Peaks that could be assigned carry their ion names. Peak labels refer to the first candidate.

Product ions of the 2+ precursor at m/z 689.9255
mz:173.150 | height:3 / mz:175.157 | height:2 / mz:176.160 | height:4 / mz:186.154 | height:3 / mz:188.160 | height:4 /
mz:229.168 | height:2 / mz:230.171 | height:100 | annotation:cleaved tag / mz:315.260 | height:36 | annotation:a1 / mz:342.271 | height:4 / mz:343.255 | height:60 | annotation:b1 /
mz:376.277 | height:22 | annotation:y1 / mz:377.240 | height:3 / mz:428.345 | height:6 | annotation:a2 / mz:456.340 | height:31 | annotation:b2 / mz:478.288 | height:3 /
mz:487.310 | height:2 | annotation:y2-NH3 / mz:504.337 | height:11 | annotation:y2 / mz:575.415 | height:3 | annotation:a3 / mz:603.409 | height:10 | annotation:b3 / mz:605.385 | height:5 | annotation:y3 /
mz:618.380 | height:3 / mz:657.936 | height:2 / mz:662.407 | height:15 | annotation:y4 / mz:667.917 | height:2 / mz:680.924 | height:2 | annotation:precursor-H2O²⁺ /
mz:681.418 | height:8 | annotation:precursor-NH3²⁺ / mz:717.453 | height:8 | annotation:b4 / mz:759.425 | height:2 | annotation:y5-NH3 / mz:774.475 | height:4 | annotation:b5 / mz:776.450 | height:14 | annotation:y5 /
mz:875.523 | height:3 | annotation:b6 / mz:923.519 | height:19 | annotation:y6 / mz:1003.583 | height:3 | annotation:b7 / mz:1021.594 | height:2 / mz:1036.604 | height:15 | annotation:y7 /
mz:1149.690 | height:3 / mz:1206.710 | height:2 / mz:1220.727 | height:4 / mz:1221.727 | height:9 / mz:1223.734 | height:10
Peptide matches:
  (+229.16)-IIFNGTQK(+229.16), probability 99%
Monoisotopic mass: 1377.8386 Da | Mass error: -1.5 ppm | Taxon: Drosophila melanogaster | Measured neutral mass: 1377.836 Da

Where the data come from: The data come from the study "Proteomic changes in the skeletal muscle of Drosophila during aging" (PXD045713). The sample derives from Drosophila melanogaster. Conditions of this sample: run type: fraction series; strain: w1118; material: thorax (skeletal muscle), male; mixed conditions: age 1 week and 8 weeks; fraction: 15. The proteins were cleaved with trypsin. Instrument = Orbitrap Fusion; fragmentation = HCD.